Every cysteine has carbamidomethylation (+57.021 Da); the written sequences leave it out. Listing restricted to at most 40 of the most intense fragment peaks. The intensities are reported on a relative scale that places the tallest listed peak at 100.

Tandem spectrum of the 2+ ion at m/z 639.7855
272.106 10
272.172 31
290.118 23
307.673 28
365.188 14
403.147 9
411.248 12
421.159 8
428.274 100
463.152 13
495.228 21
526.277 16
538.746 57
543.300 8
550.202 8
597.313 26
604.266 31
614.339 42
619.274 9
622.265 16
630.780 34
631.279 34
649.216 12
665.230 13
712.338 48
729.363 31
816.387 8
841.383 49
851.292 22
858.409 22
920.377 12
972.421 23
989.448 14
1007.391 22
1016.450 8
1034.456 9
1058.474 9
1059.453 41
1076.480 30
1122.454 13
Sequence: AMSMEDADRPR
ID confidence: confident
Chemical formula: C49H83N17O19S2
Calculated mass: 1277.5493 Da
Precursor mass error: +5.6 ppm
Explained intensity: 91%
What each peak is: 428.274: y3, 538.746: y9^2+, 841.383: y7-17, 712.338: y6-17, 614.339: y5, 1059.453: y9-17, 631.279: precursor-18^2+ isotope, 630.780: precursor-18^2+, 729.363: y6, 272.172: y2, 604.266: y10^2+, 1076.480: y9, 307.673: y5^2+, 597.313: y5-17, 972.421: y8-17, 290.118: b3, 851.292: b8, 858.409: y7, 1007.391: b9, 495.228: y8^2+, 526.277: y4-17, 365.188: y6^2+, 989.448: y8, 463.152: int SMED, 665.230: b6, 411.248: y3-17, 272.106: b3-18, 1058.474: y9-18, 403.147: b4-18, 550.202: b5, 421.159: b4, 543.300: y4

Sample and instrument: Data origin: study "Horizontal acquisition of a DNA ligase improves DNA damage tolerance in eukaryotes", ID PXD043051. Source organism: Adineta vaga. Recorded for this sample: material: whole animal soluble protein extract. Digestion of the proteins employed trypsin. Data were collected on timsTOF Pro.